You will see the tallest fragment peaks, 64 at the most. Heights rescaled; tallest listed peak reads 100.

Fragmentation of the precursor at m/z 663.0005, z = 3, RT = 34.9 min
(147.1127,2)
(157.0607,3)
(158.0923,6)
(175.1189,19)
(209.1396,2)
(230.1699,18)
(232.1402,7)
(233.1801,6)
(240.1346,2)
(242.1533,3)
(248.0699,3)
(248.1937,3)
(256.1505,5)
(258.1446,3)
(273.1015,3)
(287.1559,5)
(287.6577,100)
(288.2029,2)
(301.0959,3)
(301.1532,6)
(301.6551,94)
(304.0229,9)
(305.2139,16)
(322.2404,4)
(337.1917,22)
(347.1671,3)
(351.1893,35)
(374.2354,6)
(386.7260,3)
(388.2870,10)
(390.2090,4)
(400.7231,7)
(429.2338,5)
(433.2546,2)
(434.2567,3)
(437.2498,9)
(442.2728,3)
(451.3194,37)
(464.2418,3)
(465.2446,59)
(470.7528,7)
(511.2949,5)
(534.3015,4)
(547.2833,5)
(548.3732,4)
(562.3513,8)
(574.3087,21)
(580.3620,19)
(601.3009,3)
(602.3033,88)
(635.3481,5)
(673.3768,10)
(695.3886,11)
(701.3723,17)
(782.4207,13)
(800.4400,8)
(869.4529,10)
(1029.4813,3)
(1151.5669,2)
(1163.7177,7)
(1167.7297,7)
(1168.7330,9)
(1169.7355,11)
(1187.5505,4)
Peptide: [TMTpro]-C[Carbamidomethyl]HVVGTC[Carbamidomethyl]SSDEK[TMTpro]
Confidence: almost certain, 99%
Modified residues: a TMTpro tag on the N-terminus, carbamidomethylation on C1, carbamidomethylation on C7 and a TMTpro tag on K12
Elemental formula: C69[13C]14H137N19[15N]4O28S2
Monoisotopic mass: 1985.9796 Da
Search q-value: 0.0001
From protein: 15-oxoprostaglandin 13-reductase (Ptgr3, D4A264)
Species: Rattus norvegicus
Neutral mass: 1985.980 Da
Residues the ladder does not order: none
Labelled peaks:
- 301.6551: b(2)++
- 602.3033: b(2)
- 465.2446: b(1)
- 451.3194: y(1)
- 351.1893: b(3)++
- 574.3087: a(2)
- 580.3620: y(2)
- 701.3723: b(3)
- 305.2139: whole tag
- 782.4207: y(4)
- 695.3886: y(3)
- 869.4529: y(5)
- 673.3768: a(3)
- 437.2498: a(1)
- 562.3513: y(2)-H2O
- 800.4400: b(4)
- 470.7528: b(6)-H2O++
- 400.7231: b(4)++
- 429.2338: b(5)++
- 1187.5505: y(8)
- 1029.4813: y(6)
- 248.0699: internal C[Carbamidomethyl]S
- 258.1446: internal VGT
- 240.1346: internal VGT-H2O

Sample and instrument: Source organism: Rattus norvegicus. Sample details: strain: Wistar (RjHan:WI), male; material: liver; fraction: 2. Peptides were generated by digestion with trypsin. The mass spectrometer used was Q Exactive HF, with HCD as the fragmentation method.